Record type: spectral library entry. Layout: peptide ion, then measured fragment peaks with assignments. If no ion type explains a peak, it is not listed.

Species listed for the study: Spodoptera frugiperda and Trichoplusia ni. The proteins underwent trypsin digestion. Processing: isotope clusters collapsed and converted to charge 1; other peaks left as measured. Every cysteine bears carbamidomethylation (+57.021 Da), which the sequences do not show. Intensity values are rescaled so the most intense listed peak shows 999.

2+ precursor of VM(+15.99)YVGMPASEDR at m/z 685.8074
136.08 320 Imm-Y
158.09 95 y1-NH3
175.12 746 y1
183.11 171 b2-CH4SO
247.11 844 b2
290.15 187 y2
320.16 95 internal YVG
346.18 130 b3-CH4SO
410.17 394 b3
657.29 132 y6-NH3
674.31 718 y6
805.35 105 y7
862.37 999 y8
961.44 461 y9
1124.51 896 y10
Probability correct: 0.99

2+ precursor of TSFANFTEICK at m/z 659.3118
120.08 999 Imm-F
129.10 252 y1-H2O
130.09 149 y1-NH3
133.04 87 Imm-C(cam)
147.11 333 y1
161.09 196 a2
171.08 79 b2-H2O
189.09 138 b2
289.13 46 y2-H2O
307.14 347 y2
318.15 171 b3-H2O
333.16 54 internal FAN
336.16 45 b3
420.23 134 y3
549.27 76 y4
650.32 154 y5
797.39 73 y6
911.43 124 y7
982.47 118 y8
Probability correct: 0.99

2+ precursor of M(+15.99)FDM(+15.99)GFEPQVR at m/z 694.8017
231.11 108 b2-CH4SO
267.12 630 a2
274.19 217 y2
295.11 173 b2
346.14 131 b3-CH4SO
410.14 186 b3
482.27 141 y4-NH3
499.30 999 y4
628.34 297 y5
775.41 170 y6
832.43 501 y7
915.47 320 y8-CH4SO
979.47 174 y8
1030.50 439 y9-CH4SO
Probability correct: 0.99

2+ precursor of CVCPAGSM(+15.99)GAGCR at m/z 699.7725
133.04 308 a1
141.10 103 internal PA-CO
169.10 122 internal PA
175.12 48 y1
226.12 17 internal PAG
230.10 22 internal CP-CO
232.11 999 a2
242.10 19 b2-H2O
258.09 30 internal CP
260.11 545 b2
329.13 165 internal CPA
335.15 11 y2
386.15 17 internal CPAG
392.17 37 y3
402.13 17 b3-H2O
420.14 223 b3
463.21 20 y4
520.23 89 y5
603.27 36 y6-CH4SO
667.26 30 y6
690.30 45 y7-CH4SO
747.32 156 y8-CH4SO
754.30 32 y7
793.31 10 y8-H2O
811.32 121 y8
818.36 85 y9-CH4SO
882.36 71 y9
915.41 727 y10-CH4SO
961.40 11 y10-H2O
962.39 13 y10-NH3
979.41 445 y10
1075.44 318 y11-CH4SO
1121.42 47 y11-H2O
1139.44 153 y11
Probability correct: 0.99